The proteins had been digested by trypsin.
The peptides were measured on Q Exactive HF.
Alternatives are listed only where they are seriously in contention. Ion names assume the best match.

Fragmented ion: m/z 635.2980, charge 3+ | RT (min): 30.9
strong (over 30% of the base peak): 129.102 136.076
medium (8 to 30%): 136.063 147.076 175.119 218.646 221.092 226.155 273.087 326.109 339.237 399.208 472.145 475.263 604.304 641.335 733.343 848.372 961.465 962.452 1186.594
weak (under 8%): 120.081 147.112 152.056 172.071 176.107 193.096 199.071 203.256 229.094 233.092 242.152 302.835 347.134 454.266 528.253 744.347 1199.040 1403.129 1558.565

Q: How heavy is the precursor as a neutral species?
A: Applying (m/z − 1.00728) × 3 yields 1902.872 Da.

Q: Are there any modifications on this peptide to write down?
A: No, there is none to report.

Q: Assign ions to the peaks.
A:
* 147.076 = y1 +Q
* 475.263 = y4 +TAR
* 604.304 = y5 +E
* 733.343 = y6 +E
* 848.372 = y7 +D
* 961.465 = y8 +L
* 1186.594 = y10 +PK
* 221.092 = b2 +YG
* 193.096 = a2
* 172.071 = int GN
* 226.155 = int PK
* 229.094 = int NN
* 339.237 = int PKL
* 454.266 = int DPKL
* 136.076 = immonium Y

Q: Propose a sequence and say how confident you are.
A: YGGNNPDPKLDEETARQ
Confidence: 99%

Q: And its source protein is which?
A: Probable peptide transporter ptr2 (ALT_9403, A0AAN5YKM8, Aspergillus lentulus), residues 608 to 624.

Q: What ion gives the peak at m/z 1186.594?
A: At m/z 1186.594 the ion is y10, which denotes the last 10 residues (PKLDEETARQ), charge 1+.

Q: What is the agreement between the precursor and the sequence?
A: The deviation from the calculated m/z of 635.2975 is +0.7 ppm.

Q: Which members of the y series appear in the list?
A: y1, y4, y5, y6, y7, y8 and y10.